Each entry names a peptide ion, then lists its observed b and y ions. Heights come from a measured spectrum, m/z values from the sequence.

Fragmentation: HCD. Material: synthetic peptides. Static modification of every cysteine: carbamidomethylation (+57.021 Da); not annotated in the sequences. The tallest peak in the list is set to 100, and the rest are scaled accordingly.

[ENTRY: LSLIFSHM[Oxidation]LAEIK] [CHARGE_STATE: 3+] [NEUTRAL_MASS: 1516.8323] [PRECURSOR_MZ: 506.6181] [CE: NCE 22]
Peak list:
659.365|100 "y11^2"
702.881|89 "y12^2"
602.823|49 "y10^2"
546.281|44 "y9^2"
201.123|28 "b2"
260.197|9 "y2"
472.747|7 "y8^2"
314.207|6 "b3"
473.247|4 "b8^2"
429.231|3 "y7^2"
427.292|3 "b4"
1091.555|2 "y9"
147.113|2 "y1"
944.487|2 "y8"
945.486|2 "b8"
720.396|2 "y6"
857.455|1 "y7"
460.277|1 "y4"
629.829|1 "b11^2"
573.361|1 "y5"
565.307|1 "b10^2"
574.360|1 "b5"
1258.650|1 "b11"
389.239|1 "y3"
399.729|1 "b7^2"
360.702|1 "y6^2"
//

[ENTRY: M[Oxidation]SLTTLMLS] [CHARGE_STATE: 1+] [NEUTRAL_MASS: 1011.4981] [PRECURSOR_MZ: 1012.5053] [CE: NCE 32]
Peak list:
348.159|100 "b3"
235.075|88 "b2"
449.206|32 "b4"
663.338|25 "b6"
794.379|15 "b7"
550.254|13 "b5"
219.134|12 "y2"
//

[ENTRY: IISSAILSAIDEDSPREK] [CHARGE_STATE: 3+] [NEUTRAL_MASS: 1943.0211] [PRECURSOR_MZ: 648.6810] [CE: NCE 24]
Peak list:
859.434|100 "y16^2"
227.175|16 "b2"
815.918|7 "y15^2"
915.976|7 "y17^2"
736.883|7 "y13^2"
680.341|5 "y12^2"
772.402|4 "y14^2"
623.799|3 "y11^2"
616.341|2 "y5"
314.207|2 "b3"
472.277|2 "b5"
975.438|1 "y8"
1088.522|1 "y9"
1246.591|1 "y11"
1159.559|1 "y10"
585.361|1 "b6"
1359.675|1 "y12"
529.309|1 "y4"
580.283|1 "y10^2"
308.674|1 "y5^2"
731.368|1 "y6"
698.445|1 "b7"
544.765|1 "y9^2"
430.709|1 "y7^2"
401.239|1 "b4"
147.113|1 "y1"
//

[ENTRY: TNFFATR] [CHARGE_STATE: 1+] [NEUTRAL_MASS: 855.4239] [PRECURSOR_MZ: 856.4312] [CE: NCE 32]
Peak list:
175.119|100 "y1"
363.166|46 "b3"
216.098|37 "b2"
510.235|12 "b4"
276.167|9 "y2"
347.204|6 "y3"
//

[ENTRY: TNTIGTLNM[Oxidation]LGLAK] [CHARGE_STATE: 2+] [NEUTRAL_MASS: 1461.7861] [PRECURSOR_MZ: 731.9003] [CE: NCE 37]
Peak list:
216.098|100 "b2"
317.146|55 "b3"
388.255|31 "y4"
1033.571|30 "y10"
218.150|20 "y2"
501.340|17 "y5"
762.418|14 "y7"
147.113|12 "y1"
648.375|8 "y6"
331.234|7 "y3"
875.502|7 "y8"
430.230|6 "b4"
976.550|6 "y9"
1146.655|4 "y11"
517.289|2 "y10^2"
1247.703|2 "y12"
487.251|1 "b5"
//

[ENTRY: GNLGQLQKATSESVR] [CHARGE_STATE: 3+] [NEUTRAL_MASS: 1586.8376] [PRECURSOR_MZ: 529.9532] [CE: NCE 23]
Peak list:
652.352|100 "y12^2"
708.894|39 "y13^2"
172.072|27 "b2"
577.294|23 "y5"
559.812|23 "y10^2"
678.342|16 "y6"
623.841|14 "y11^2"
285.156|11 "b3"
503.270|10 "y9^2"
439.241|10 "y8^2"
490.262|8 "y4"
506.283|7 "b10^2"
749.379|5 "y7"
455.759|5 "b9^2"
361.219|4 "y3"
339.674|3 "y6^2"
342.177|3 "b4"
289.151|3 "y5^2"
470.236|2 "b5"
711.378|2 "b7"
420.240|2 "b8^2"
910.510|2 "b9"
583.320|2 "b6"
614.320|2 "b12^2"
175.119|2 "y1"
657.836|1 "b13^2"
274.187|1 "y2"
877.474|1 "y8"
549.799|1 "b11^2"
1011.558|1 "b10"
707.370|1 "b14^2"
//

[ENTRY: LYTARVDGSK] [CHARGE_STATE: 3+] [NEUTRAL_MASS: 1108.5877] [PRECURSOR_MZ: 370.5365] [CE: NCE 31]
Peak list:
417.227|100 "y8^2"
498.759|75 "y9^2"
147.113|47 "y1"
291.166|37 "y3"
732.400|15 "y7"
833.448|11 "y8"
234.145|10 "y2"
366.704|6 "y7^2"
//